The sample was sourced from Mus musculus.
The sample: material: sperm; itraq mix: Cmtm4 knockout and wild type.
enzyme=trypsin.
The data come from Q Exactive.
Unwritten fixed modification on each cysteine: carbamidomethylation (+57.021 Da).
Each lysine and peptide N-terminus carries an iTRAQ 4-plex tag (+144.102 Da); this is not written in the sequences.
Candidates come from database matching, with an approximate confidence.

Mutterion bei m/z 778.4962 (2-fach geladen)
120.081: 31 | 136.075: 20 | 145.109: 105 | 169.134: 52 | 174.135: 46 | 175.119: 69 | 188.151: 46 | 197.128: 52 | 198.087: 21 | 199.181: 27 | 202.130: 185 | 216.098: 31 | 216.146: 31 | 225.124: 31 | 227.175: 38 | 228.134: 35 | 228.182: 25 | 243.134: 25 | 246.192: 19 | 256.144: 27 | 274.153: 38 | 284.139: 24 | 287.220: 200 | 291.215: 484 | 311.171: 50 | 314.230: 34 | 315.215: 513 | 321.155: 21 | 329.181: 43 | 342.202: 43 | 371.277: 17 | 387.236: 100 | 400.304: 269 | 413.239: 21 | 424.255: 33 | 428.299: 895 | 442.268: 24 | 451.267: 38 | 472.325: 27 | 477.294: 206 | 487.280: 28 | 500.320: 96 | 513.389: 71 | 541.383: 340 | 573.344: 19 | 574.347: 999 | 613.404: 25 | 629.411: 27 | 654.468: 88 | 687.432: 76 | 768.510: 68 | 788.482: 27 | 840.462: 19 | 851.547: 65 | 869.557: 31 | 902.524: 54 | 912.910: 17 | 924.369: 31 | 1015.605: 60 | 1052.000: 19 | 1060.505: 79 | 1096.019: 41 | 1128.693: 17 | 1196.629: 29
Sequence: GLLIINTLPWK [high, 99%]
Calculated monoisotopic mass: 1554.9741 Da | Mass error: +2.4 ppm | Share of listed intensity explained: 81% | Bonds covered: 10 of 10 | Source protein: Alpha-mannosidase 2C1 (Man2c1, Q91W89) | Location: 622-632 | Order not fixed by the main ion series: none
Ions assigned:
y3 574.35
b3 428.30
b2 315.22
y1 291.22
b4 541.38
a3 400.30
y2 477.29
a2 287.22
b1 202.13
cleaved tag 145.11
b5 654.47
y4 687.43
a4 513.39
b6 768.51
b7-H2O 851.55
y7 1015.61
y6 902.52
int. INT-H2O 311.17
a1 174.14
int. INT 329.18
int. LL 227.18
int. IN 228.13
b7 869.56
int. NT 216.10
y5 788.48
int. LL-CO 199.18
int. PW-CO 256.14
int. IINT 442.27
int. PW 284.14
int. NT-H2O 198.09
y8 1128.69